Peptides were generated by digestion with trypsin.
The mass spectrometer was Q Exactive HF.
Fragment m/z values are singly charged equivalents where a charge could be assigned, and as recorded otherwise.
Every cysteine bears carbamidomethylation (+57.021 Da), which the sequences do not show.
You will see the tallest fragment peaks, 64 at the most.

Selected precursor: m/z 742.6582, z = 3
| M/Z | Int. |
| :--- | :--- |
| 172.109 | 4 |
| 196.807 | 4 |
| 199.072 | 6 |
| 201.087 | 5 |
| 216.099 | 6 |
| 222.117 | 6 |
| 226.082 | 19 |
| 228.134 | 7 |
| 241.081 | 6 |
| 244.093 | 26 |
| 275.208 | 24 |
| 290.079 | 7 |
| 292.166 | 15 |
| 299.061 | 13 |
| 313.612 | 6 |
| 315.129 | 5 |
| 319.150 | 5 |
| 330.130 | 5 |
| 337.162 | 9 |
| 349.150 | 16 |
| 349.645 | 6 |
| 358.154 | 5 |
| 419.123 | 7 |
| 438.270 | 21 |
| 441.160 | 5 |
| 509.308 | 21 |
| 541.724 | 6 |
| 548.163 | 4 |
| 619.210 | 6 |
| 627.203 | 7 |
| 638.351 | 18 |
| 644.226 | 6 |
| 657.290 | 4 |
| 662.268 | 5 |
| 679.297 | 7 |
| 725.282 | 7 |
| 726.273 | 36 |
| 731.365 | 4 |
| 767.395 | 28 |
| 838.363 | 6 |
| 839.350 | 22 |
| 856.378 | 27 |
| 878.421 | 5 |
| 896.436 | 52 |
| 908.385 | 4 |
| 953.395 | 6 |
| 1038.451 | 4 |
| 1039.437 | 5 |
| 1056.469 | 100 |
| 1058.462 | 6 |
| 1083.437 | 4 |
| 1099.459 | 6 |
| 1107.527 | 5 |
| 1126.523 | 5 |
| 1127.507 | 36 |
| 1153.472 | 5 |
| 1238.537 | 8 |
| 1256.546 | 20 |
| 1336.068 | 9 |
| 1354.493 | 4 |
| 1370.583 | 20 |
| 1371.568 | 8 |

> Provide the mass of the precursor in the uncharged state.
2224.953 Da, where the mass equals 3 times (m/z − 1.00728).

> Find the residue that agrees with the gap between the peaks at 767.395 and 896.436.
With a residue mass of 129.043, glutamate (E) matches the gap of 129.041.

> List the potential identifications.
* QAHM(ox)CVLNEACEEEAYKK - confident, 99%

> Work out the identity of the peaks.
a2 172.109
int(EA) 201.087
int(NE-CO) 216.099
int(NE-H2O) 226.082
int(LN) 228.134
int(NE) 244.093
y2 275.208
int(CE) 290.079
int(YK) 292.166
b5-H2O^2+ 313.612
int(NEA) 315.129
b3-H2O 319.150
int(EEA) 330.130
b3 337.162
int(CEE) 419.123
y3 438.270
y4 509.308
b9-NH3^2+ 541.724
int(CEEE) 548.163
b5-NH3 627.203
y5 638.351
b5 644.226
b6-CH4SO 679.297
b6-H2O 725.282
b6-NH3 726.273
y6 767.395
b7-H2O 838.363
b7-NH3 839.350
b7 856.378
y7-H2O 878.421
y7 896.436
b8-NH3 953.395
y8-H2O 1038.451
y8-NH3 1039.437
y8 1056.469
b9 1099.459
y9 1127.507
b10-NH3 1153.472
y10-H2O 1238.537
y10 1256.546
y11 1370.583

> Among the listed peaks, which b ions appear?
b3, b5, b7 and b9.

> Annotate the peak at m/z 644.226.
What appears at m/z 644.226 is b5, namely the first 5 residues (QAHMC), charge 1+.

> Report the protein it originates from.
40S ribosomal protein S12 (BJF96_g9969, A0A2J8D1Z1), residues 62 to 79.

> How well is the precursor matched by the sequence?
Calculated m/z 742.6590 implies an error of -1.1 ppm.